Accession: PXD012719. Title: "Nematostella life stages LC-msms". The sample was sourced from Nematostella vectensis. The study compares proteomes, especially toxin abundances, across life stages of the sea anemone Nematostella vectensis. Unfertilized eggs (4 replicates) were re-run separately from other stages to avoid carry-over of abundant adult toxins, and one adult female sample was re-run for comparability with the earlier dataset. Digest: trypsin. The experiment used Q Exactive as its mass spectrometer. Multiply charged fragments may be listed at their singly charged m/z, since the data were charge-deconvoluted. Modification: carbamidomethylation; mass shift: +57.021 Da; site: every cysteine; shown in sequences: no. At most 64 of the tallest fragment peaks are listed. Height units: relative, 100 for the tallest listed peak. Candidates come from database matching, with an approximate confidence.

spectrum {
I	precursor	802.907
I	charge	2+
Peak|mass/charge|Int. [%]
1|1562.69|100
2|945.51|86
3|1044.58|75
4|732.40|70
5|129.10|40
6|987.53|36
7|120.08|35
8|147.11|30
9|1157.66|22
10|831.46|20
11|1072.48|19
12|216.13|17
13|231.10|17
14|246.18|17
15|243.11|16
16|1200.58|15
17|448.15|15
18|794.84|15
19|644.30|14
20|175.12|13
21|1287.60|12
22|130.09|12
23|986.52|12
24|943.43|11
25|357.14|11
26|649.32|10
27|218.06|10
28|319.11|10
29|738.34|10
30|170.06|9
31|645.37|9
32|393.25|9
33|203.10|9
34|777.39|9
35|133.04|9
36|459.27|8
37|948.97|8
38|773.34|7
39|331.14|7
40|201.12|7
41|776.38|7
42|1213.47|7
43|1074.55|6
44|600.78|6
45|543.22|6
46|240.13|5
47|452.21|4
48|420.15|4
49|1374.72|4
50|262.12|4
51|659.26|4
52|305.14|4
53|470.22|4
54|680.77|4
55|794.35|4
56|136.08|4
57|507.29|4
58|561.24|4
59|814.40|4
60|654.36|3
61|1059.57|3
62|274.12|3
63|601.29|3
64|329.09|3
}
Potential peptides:
* TEGCIVNVSSVNGLR, 99%
Modifications: only the fixed ones
Calculated mass: 1603.7988 Da
Bond coverage: 9 of 14
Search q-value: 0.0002
Protein match: Ketoreductase domain-containing protein (NEMVEDRAFT_v1g96329, A7RWS5)
Residues: 127-141
Species: Nematostella vectensis
Stretches of unproven order: T1-E2, G3-C4, S10-V11, N12-L14
Peak assignments:
133.04 immonium C(cam)
175.12 y1
203.10 a2
231.10 b2
331.14 int. GCI
420.15 a4
448.15 b4
459.27 y4
543.22 b5-H2O
561.24 b5
645.37 y6
732.40 y7
831.46 y8
945.51 y9
1044.58 y10
1157.66 y11
1374.72 y13